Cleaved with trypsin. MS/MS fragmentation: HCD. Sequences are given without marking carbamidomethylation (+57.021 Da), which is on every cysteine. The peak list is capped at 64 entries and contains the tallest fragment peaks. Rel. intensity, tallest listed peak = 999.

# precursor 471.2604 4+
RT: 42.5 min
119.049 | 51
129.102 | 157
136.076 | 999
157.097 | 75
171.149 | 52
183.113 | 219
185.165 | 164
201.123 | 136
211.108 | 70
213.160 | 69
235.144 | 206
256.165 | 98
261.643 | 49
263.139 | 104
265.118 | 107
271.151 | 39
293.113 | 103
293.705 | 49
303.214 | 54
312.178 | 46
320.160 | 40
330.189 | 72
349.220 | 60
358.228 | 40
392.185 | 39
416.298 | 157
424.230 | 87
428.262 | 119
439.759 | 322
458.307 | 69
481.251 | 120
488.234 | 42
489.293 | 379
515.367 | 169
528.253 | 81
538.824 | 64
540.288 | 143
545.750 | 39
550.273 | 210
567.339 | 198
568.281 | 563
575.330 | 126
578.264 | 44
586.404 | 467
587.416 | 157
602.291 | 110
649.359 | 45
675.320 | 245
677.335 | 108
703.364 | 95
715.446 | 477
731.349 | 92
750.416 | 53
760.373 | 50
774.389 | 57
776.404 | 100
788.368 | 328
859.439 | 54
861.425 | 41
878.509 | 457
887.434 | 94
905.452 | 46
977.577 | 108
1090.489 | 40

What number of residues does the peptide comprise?
Residues: 17.

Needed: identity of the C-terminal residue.
Lysine (K)

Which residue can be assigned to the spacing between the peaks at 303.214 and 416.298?
The two peaks differ by 113.084; this matches leucine or isoleucine (L/I), residue mass 113.084.

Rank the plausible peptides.
- EVGRGSYGVVYEAVIRK, secure, 99%

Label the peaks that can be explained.
129.102 y_1-H2O, 136.076 Y immonium, 157.097 internal VG, 185.165 internal VI-CO, 201.123 a_2, 211.108 b_2-H2O, 213.160 internal VI, 235.144 internal VY-CO, 256.165 internal GVV, 263.139 internal VY, 265.118 internal YE-CO, 271.151 internal GRG, 293.113 internal YE, 293.705 y_5++, 303.214 y_2, 320.160 internal YGV, 349.220 y_6-H2O++, 358.228 y_6++, 392.185 internal VYE, 416.298 y_3, 424.230 b_4-H2O, 439.759 y_7++, 481.251 b_5-H2O, 489.293 y_8++, 515.367 y_4, 538.824 y_9++, 567.339 y_10++, 568.281 b_6-H2O, 586.404 y_5, 715.446 y_6, 731.349 b_7-H2O, 788.368 b_8-H2O, 878.509 y_7, 887.434 b_9-H2O, 905.452 b_9, 977.577 y_8

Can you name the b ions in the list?
b9.

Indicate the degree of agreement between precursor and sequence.
The computed m/z is 471.2600; the error is therefore +0.9 ppm.

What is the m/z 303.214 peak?
The peak at m/z 303.214 is the ion y_2, which here means the last 2 residues (RK), charge 1+.

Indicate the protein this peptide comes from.
Serine/threonine-protein kinase PDIK1L (PDIK1L, Q8N165), residues 13 to 29.